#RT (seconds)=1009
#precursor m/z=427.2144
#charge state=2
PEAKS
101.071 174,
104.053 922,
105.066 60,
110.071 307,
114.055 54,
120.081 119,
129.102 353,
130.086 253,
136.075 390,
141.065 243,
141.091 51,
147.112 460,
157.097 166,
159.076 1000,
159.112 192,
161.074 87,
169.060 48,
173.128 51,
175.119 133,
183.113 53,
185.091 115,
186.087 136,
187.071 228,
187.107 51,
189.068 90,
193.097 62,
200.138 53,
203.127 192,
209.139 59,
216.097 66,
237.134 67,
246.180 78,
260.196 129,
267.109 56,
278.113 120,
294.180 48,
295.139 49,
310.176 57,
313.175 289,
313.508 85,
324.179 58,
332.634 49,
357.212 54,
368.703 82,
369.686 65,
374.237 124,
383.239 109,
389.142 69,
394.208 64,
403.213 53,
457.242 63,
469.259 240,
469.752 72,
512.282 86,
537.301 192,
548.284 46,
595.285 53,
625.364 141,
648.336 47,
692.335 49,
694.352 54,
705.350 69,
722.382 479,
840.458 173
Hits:
* MGQYNLK (prob. 99%)
PTMs: none
Theoretical neutral mass: 852.4164 Da
Precursor error: -2.5 ppm
Cleavages seen: 6 of 6
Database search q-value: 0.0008
Source protein: Insulin-like growth factor-binding protein 2-A (LOC123723654, A0ABM3D4X9)
Position in protein: 229-235
Observed mass: 852.414 Da
What each peak is: 147.112: y1, 260.196: y2, 374.237: y3, 537.301: y4, 722.382: y6, 189.068: b2, 129.102: y1-H2O, 130.086: y1-NH3, 357.212: y3-NH3, 648.336: y5-NH3, 705.350: y6-NH3, 161.074: a2, 101.071: Q immonium, 104.053: M immonium, 136.075: Y immonium

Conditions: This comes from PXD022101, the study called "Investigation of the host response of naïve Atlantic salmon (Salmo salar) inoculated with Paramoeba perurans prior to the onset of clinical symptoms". Organism of origin: Salmo salar. The sample: material: blood serum. Digest: trypsin. Instrument and fragmentation method: Q Exactive, HCD.